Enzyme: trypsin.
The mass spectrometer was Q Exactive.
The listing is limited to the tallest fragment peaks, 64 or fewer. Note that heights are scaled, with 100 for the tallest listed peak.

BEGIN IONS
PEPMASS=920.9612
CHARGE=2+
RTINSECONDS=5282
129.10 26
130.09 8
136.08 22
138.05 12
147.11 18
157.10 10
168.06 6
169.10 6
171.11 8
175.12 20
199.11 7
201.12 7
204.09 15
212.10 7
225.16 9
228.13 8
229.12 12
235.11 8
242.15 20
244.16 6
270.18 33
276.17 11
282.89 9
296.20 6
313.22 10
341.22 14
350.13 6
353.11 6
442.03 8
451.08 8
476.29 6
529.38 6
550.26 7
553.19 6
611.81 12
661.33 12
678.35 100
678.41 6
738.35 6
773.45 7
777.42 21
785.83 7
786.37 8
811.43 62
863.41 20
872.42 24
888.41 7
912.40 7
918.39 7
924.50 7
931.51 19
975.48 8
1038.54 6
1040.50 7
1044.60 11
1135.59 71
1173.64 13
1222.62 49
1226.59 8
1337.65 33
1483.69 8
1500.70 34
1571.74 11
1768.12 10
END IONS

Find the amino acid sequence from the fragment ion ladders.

The uncharged mass of the precursor at m/z 920.9612 (2+) is 1839.908 Da.

In the y series, reading runs from the C-terminus and begins at water plus a proton (19.018):
y1 147.11: +128.09 = K
y ion 678.35: +531.24 = a gap of unknown composition
y ion 777.42: +99.07 = V
y ion 924.50: +147.08 = F
y ion 1038.54: +114.04 = N
y ion 1135.59: +97.05 = P
y ion 1222.62: +87.03 = S
y ion 1337.65: +115.03 = D
y ion 1500.70: +163.05 = Y
y ion 1571.74: +71.04 = A
What remains between the final y ion and the whole peptide (MH+)? 269.18 = a gap consistent with L/I + R

The b ladder begins at 1.007 (a proton) and is read from the N-terminus:
b ion 157.10: +156.09 = a gap consistent with R, or G + V
b ion 270.18: +113.08 = L/I
b ion 341.22: +71.04 = A

These steps get as far as (156.09 Da)LAYDSPNFV(531.24 Da)K, leaving the gaps open. L stands for leucine or isoleucine, which have the same mass.

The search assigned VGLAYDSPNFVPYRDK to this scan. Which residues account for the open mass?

VG weighs 156.090, for the gap of 156.09.
PYRD weighs 531.244, for the gap of 531.24.
Peptide mass: 1839.916 Da (calculated).

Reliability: confident
Fragment assignments:
147.11 y1
678.35 y5
777.42 y6
924.50 y7
1038.54 y8
1135.59 y9
1222.62 y10
611.81 y10^2
1337.65 y11
1500.70 y12
1571.74 y13
786.37 y13^2
157.10 b2
270.18 b3
341.22 b4
130.09 y1-NH3
661.33 y5-NH3
1483.69 y12-NH3
129.10 a2
313.22 a4
171.11 internal GL
212.10 internal PN
235.11 internal AY
242.15 internal GLA
350.13 internal AYD
136.08 Imm-Y